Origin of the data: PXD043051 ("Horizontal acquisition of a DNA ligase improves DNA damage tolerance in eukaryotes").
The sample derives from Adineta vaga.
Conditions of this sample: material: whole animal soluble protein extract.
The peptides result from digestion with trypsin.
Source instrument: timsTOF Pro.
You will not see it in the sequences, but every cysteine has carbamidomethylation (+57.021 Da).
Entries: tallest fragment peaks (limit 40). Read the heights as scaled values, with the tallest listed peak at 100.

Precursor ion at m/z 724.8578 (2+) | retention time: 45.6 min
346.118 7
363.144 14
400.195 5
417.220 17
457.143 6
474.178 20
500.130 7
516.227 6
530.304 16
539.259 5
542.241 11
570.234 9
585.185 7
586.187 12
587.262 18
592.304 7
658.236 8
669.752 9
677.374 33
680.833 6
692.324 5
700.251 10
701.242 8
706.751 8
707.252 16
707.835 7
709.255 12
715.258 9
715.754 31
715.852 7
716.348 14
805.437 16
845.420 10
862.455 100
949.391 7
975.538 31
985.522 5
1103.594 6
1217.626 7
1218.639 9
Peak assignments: 417.22 is y3 | 530.30 is y4 | 677.37 is y5 | 805.44 is y6 | 862.46 is y7 | 975.54 is y8 | 1103.59 is y9 | 346.12 is b3 | 474.18 is b4 | 587.26 is b5 | 400.20 is y3-NH3 | 845.42 is y7-NH3 | 680.83 is y11-NH3 2+ | 570.23 is b5-NH3 | 715.85 is p-H2O 2+ | 716.35 is p-NH3 2+ | 516.23 is CNQL internal
Proposed peptide: ACNQLGQFLQNR - 99%
Modified residues: only the fixed ones
Theoretical neutral mass: 1447.6990 Da
Precursor error: +1.4 ppm
Matched intensity: 59%
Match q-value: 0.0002
Order not shown by the fragments: A1-N3, Q10-R12